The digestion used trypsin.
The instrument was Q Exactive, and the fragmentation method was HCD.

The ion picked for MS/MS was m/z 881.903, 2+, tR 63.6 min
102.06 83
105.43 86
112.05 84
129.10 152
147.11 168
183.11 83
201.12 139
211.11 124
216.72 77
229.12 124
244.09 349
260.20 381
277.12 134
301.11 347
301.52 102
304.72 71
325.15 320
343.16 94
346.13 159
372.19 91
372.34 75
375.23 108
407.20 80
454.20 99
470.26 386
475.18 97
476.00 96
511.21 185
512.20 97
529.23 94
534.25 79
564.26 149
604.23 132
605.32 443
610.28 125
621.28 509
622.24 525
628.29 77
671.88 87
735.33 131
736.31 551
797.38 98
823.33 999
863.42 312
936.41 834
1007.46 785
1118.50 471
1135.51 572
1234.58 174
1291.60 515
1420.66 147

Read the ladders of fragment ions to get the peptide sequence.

The neutral mass calculated from the precursor m/z 881.903 and charge 2+ is 1761.791 Da.

y series | from C-terminus | start H2O + H+ (19.018):
y1 147.11: +128.09 = K
y? 534.25: +387.14 = residues not identified by this step
y? 621.28: +87.03 = S
y? 736.31: +115.03 = perhaps D
y? 823.33: +87.02 = S
y? 936.41: +113.08 = L/I
y? 1007.46: +71.05 = A
y? 1135.51: +128.05 = Q
y? 1234.58: +99.07 = V
y? 1291.60: +57.02 = G
y? 1420.66: +129.06 = E
Interval from the last y ion to the full peptide (MH+): 342.14 = residues not identified by this step

b ladder (N-terminus first), start = proton (1.007):
b2 229.12: +228.11 = tentatively D + L/I, or E + V, or M + P, order unknown
b3 343.16: +114.04 = N
b? 529.23: +186.07 = tentatively W, or A + D, or E + G, order unknown
b? 628.29: +99.06 = V

That gives [228.11]NEGVQALS[115.03]S[387.14]K; these steps do not settle the rest. L stands for leucine or isoleucine, which have the same mass.

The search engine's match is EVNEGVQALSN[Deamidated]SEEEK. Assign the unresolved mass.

228.11: EV, 228.111 by calculation
115.03: N[Deamidated], 115.027 by calculation
387.14: EEE, 387.128 by calculation
Calculated mass 1761.790 Da; observed 1761.791 Da.

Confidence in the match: secure
Assigned peaks:
823.33 → y7
936.41 → y8
1007.46 → y9
1135.51 → y10
736.31 → y6
1291.60 → y12
621.28 → y5
1118.50 → y10-NH3
244.09 → internal-NE
301.11 → internal-NEG
325.15 → b3-H2O
511.21 → b5-H2O
1234.58 → y11
147.11 → y1
346.13 → internal-SEE
129.10 → y1-H2O
1420.66 → y13
201.12 → a2
610.28 → b6-H2O
229.12 → b2
211.11 → b2-H2O
454.20 → b4-H2O
512.20 → b5-NH3
343.16 → b3
529.23 → b5
102.06 → a1
534.25 → y4
628.29 → b6